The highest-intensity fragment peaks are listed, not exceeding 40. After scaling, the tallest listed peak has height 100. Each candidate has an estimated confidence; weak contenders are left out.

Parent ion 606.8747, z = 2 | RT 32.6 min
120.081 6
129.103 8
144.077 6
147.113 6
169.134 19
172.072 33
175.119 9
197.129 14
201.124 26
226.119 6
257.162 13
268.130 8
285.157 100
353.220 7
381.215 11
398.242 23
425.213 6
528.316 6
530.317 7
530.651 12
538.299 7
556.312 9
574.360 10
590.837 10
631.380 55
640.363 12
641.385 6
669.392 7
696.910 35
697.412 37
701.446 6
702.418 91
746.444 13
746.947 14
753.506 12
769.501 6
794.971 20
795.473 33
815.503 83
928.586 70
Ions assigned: 147.113 = y1; 574.360 = y6; 631.380 = y7; 702.418 = y8; 815.503 = y9; 928.586 = y10; 172.072 = b2; 285.157 = b3; 398.242 = b4; 129.103 = y1-H2O; 268.130 = b3-NH3; 381.215 = b4-NH3; 144.077 = a2; 257.162 = a3; 201.124 = internal SL
Hits: {"NGLLLAGGGSLLK": "near certain, 99%"}
PTMs: none
Elemental formula: C54H97N15O16
Calculated mass: 1211.7238 Da
Precursor mass error: +9.1 ppm
Matched intensity: 63%
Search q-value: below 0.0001
From protein: Cell shape-determining protein MreB (mreB-2, Q72BF5)
Taxon: Nitratidesulfovibrio vulgaris

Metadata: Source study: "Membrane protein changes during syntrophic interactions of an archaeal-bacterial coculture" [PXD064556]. Organisms in this study: Nitratidesulfovibrio vulgaris str. Hildenborough and Methanococcus maripaludis S2. Sample details: material: whole cells; medium: CCMA medium, anaerobic, 37 °C; time: stationary phase. Enzymatic digestion was performed using trypsin. Note that the data were acquired on Orbitrap Exploris 480 with HCD fragmentation.